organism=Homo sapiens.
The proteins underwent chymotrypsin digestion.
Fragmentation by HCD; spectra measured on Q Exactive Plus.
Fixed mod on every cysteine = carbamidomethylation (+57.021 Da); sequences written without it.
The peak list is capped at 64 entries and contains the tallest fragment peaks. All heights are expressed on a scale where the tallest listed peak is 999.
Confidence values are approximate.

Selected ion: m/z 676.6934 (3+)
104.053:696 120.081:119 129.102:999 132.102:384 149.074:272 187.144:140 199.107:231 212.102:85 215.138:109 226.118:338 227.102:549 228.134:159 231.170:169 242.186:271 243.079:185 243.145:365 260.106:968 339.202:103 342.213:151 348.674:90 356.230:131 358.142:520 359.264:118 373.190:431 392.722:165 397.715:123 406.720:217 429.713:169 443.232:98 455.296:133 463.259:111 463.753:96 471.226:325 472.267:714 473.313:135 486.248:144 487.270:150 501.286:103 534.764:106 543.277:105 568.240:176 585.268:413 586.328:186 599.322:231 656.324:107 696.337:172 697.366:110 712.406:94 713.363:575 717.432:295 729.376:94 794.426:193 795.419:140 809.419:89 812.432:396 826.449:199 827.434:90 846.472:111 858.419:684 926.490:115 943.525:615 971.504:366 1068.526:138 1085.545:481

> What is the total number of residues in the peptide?
It has 17 residues.

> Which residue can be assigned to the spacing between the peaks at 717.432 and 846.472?
The match is glutamate (E): gap 129.040, residue mass 129.043.

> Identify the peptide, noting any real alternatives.
MQLKPMEINPEMLNKVL - 99%

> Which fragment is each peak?
104.053  imm(M)
132.102  y(1)
199.107  int PE-CO
212.102  int NP
227.102  int PE
228.134  int IN
231.170  y(2)
242.186  int LK
243.079  b(2)-NH3
243.145  int NK
260.106  b(2)
342.213  int NKV
356.230  int LNK
358.142  int PME
359.264  y(3)
373.190  b(3)
429.713  b(7)^2
455.296  y(4)-H2O
463.259  y(8)-H2O^2
463.753  y(8)-NH3^2
471.226  int PMEI
472.267  y(8)^2
487.270  int MLNK
501.286  b(4)
534.764  b(9)-NH3^2
543.277  b(9)^2
585.268  int PMEIN
656.324  b(11)^2
713.363  int PEMLNK
717.432  y(6)
729.376  b(6)
846.472  y(7)
858.419  b(7)
943.525  y(8)
971.504  b(8)
1068.526  b(9)-NH3
1085.545  b(9)

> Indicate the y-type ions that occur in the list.
y1, y2, y3, y6, y7 and y8.

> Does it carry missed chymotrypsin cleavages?
Cleavage did not occur after L3 and L13; the total is 2.

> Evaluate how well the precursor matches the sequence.
m/z calculated: 676.6945. Resulting error: -1.7 ppm.